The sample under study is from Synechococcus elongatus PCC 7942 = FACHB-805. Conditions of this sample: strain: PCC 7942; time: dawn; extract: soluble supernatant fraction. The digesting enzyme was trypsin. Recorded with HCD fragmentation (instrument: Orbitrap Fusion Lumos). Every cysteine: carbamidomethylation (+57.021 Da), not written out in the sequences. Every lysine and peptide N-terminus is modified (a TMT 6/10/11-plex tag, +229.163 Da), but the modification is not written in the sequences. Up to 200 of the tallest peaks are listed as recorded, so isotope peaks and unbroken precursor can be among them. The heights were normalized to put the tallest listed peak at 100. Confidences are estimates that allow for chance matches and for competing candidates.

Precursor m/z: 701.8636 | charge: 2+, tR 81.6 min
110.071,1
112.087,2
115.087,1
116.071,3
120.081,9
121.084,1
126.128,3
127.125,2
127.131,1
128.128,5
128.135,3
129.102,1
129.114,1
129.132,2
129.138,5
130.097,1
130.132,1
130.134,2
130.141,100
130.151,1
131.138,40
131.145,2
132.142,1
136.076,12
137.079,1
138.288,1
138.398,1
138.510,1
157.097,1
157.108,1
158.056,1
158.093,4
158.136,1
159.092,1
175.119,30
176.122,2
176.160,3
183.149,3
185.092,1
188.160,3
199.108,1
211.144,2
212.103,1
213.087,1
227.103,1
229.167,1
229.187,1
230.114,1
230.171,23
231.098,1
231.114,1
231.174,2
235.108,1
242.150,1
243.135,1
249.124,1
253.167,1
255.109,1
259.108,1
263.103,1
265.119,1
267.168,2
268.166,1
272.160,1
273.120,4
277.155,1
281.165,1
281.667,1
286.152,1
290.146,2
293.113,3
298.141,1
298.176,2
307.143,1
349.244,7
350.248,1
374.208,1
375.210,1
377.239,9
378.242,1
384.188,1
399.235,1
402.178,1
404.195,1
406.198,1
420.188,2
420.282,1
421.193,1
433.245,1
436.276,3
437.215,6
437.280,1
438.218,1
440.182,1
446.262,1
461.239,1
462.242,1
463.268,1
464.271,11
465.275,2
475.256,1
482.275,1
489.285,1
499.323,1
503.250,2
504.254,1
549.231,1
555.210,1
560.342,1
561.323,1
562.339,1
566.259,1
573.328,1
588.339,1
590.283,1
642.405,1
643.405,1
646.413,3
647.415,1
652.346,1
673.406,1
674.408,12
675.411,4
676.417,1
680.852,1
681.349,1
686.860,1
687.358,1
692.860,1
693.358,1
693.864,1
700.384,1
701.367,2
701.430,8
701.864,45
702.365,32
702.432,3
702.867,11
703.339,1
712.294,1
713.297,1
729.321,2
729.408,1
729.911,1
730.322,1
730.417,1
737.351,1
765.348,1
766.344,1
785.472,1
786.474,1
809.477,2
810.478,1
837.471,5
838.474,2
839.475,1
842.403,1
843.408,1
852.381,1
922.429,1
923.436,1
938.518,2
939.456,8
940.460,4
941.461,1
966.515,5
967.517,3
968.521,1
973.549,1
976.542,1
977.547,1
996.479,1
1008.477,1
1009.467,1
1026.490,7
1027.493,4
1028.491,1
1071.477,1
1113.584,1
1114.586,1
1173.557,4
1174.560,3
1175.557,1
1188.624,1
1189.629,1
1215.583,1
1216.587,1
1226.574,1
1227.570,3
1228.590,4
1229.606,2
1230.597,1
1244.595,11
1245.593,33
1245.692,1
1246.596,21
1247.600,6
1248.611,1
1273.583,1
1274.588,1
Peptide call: FSPLYEFDR - secure, 99%
Theoretical neutral mass: 1401.7132 Da | Intensity explained: 75% | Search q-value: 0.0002 | Source protein: Heat shock protein Hsp20 (Synpcc7942_2401, Q31KI8) | Position in protein: 6-14 | Observed mass: 1401.713 Da
Peaks accounted for: 130.14 (reporter); 701.86 (prec 2+); 131.14 (reporter); 702.37 (prec 2+ M+1); 175.12 (y1); 230.17 (whole tag); 136.08 (Imm-Y); 674.41 (b4); 464.27 (b2); 702.87 (prec 2+ M+2); 377.24 (b1); 120.08 (Imm-F); 939.46 (y7); 1026.49 (y8); 349.24 (a1); 437.22 (y3); 966.52 (b6); 129.14 (reporter); 128.13 (reporter); 837.47 (b5); 273.12 (y2-NH3); 1027.49 (y8 M+1); 940.46 (y7 M+1); 675.41 (b4 M+1); 158.09 (y1-NH3); 128.14 (reporter); 967.52 (b6 M+1); 436.28 (a2); 293.11 (int. YE); 646.41 (a4); 126.13 (reporter); 183.15 (int. PL-CO); 112.09 (Imm-R-NH3); 131.15 (reporter); 809.48 (a5); 420.19 (y3-NH3); 127.13 (reporter); 211.14 (int. PL); 729.32 (y5); 298.18 (int. SPL); 465.28 (b2 M+1); 129.13 (reporter); 130.13 (reporter); 176.12 (y1 M+1); 938.52 (a6); 231.17 (whole tag M+1); 838.47 (b5 M+1); 503.25 (int. PLYE); 290.15 (y2); 566.26 (y4); 378.24 (b1 M+1); 185.09 (int. SP); 263.10 (int. FD); 842.40 (y6); 922.43 (y7-NH3); 132.14 (reporter M+1); 374.21 (int. PLY); 712.29 (y5-NH3); 446.26 (b2-H2O); 692.86 (prec-H2O 2+); 941.46 (y7 M+2); 647.42 (a4 M+1); 235.11 (int. FD-CO); 350.25 (a1 M+1); 438.22 (y3 M+1); 137.08 (Imm-Y M+1); 157.11 (y1-H2O); 810.48 (a5 M+1); 265.12 (int. YE-CO); 561.32 (b3); 461.24 (int. SPLY); 1028.49 (y8 M+2); 157.10 (int. SP-CO); 923.44 (y7-NH3 M+1); 549.23 (y4-NH3); 1009.47 (y8-NH3); 968.52 (b6 M+2); 1113.58 (b7); 121.08 (Imm-F M+1); 839.48 (b5 M+2); 129.11 (Imm-R); 127.13 (reporter); 504.25 (int. PLYE M+1); 130.13 (reporter); 765.35 (int. PLYEFD); 555.21 (int. YEFD); 406.20 (int. LYE); 437.28 (a2 M+1); 693.36 (prec-H2O 2+ M+1); 693.86 (prec-H2O 2+ M+2); 843.41 (y6 M+1); 1114.59 (b7 M+1); 730.32 (y5 M+1); 421.19 (y3-NH3 M+1); 766.34 (int. PLYEFD M+1); 462.24 (int. SPLY M+1); 676.42 (b4 M+2); 1008.48 (y8-H2O); 277.16 (int. LY); 440.18 (int. YEF); 375.21 (int. PLY M+1); 713.30 (y5-NH3 M+1)